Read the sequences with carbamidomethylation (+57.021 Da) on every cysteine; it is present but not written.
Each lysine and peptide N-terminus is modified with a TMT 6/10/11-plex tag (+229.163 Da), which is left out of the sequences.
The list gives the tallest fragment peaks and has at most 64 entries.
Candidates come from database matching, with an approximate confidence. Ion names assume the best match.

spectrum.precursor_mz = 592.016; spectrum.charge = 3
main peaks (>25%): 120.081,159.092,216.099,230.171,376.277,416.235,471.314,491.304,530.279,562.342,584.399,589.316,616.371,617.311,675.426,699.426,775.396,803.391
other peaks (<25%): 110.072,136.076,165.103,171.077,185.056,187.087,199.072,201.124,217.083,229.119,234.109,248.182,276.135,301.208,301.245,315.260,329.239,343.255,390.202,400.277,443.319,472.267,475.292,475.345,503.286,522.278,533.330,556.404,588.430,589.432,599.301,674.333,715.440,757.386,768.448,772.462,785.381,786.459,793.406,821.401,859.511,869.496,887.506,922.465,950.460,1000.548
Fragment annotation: y(1) +K 376.28, y(2) +N[Deamidated] 491.30, y(3) +A 562.34, y(4) +L 675.43, b(1) +C 390.20, b(2) +I 503.29, b(3) +I 616.37, b(4) +V 715.44, b(5) +G 772.46, b(8) +NGG 1000.55, a(2) 475.29, intact tag 230.17
First choice: CIIVGNGGVLAN[Deamidated]K (confidence 0.99)
Elemental formula: C72[13C]8H138N18[15N]2O22S
Cleavages seen: 10 of 12
Source protein: CMP-N-acetylneuraminate-beta-1,4-galactoside alpha-2,3-sialyltransferase (St3gal3, P97325)

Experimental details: The sample derives from Mus musculus. Experimental condition: strain: C57BL/6J; material: pancreatic islets.